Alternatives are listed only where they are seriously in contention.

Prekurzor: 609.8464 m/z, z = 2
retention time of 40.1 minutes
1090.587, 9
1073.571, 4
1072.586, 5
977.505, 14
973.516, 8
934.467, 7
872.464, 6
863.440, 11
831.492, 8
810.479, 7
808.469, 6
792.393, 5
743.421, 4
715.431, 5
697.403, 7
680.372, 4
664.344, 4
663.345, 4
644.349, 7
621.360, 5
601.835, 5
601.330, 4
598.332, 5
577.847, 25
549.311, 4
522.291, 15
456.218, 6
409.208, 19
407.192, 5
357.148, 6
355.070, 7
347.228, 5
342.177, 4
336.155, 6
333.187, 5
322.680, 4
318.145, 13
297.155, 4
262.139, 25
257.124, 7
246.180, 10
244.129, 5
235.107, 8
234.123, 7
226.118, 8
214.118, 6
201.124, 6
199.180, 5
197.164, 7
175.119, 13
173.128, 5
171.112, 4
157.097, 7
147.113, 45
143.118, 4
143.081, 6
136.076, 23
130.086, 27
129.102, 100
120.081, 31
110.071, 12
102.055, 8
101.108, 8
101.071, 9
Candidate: RGVM(ox)LAVETVK
Confidence in the match: 0.98
Chemical formula: C52H95N15O16S; Theoretical neutral mass: 1217.6802 Da; Intensity explained: 42%; From protein: Heat shock protein 60A (Hsp60A, O02649); Location: 138-148; Organism: Drosophila melanogaster; Observed mass: 1217.678 Da; Residues whose order the peaks leave open: R1-A6
Annotated peaks: 101.108 = K immonium; 102.055 = E immonium; 129.102 = y1-H2O; 130.086 = y1-NH3; 147.113 = y1; 246.180 = y2; 322.680 = b6 2+; 347.228 = y3; 577.847 = precursor-CH4SO 2+; 601.330 = precursor-NH3 2+; 601.835 = precursor-NH3 2+ M+1; 644.349 = b6; 715.431 = a7; 743.421 = b7; 808.469 = b8-CH4SO; 872.464 = b8; 973.516 = b9; 1072.586 = b10

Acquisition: Sample origin: Drosophila melanogaster. The enzyme used for digestion was trypsin. Instrument used: Q Exactive. Fragmentation used: HCD.